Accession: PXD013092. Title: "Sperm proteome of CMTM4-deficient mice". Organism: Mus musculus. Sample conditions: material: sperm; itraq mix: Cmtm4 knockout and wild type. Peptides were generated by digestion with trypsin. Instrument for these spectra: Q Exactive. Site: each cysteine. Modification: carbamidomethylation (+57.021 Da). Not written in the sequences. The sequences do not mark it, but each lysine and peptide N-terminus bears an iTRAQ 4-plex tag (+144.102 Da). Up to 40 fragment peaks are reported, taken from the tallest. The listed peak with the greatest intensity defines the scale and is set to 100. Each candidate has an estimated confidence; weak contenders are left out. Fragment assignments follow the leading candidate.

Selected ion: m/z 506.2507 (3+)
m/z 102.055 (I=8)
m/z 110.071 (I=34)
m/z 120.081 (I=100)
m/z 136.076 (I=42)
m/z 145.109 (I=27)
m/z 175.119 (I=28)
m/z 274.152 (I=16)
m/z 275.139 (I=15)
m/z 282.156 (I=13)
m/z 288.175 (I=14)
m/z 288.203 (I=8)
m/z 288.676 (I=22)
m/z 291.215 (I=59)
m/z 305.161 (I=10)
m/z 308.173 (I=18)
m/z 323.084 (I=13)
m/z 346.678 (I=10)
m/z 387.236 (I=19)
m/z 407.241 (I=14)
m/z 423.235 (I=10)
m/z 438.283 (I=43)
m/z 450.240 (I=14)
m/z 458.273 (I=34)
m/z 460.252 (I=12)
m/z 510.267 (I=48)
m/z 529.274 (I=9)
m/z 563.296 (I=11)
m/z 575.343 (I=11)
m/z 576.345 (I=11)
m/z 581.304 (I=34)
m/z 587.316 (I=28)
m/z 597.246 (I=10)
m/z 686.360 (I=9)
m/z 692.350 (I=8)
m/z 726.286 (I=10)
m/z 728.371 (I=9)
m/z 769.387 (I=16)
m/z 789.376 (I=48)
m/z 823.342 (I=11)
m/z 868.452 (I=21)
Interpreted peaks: {"y1": 175.12, "y3": 423.24, "y4": 510.27, "y5": 581.30, "y6": 728.37, "b1": 274.15, "b2": 387.24, "b3": 458.27, "b4": 587.32, "b6": 789.38, "y2-NH3": 305.16, "y5-H2O": 563.30, "immonium E": 102.06, "immonium F": 120.08, "intact tag": 145.11}
Possible peptides:
#1 ELAESDFASTFR | 99%
Mods: only the fixed ones | Formula: C64[13C]3H101N16[15N]O23 | Monoisotopic mass: 1515.7327 Da | Intensity explained: 49% | Bond coverage: 9 of 11 | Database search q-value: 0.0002 | Taxon: Mus musculus | Order not shown by the fragments: S5-D6, T10-F11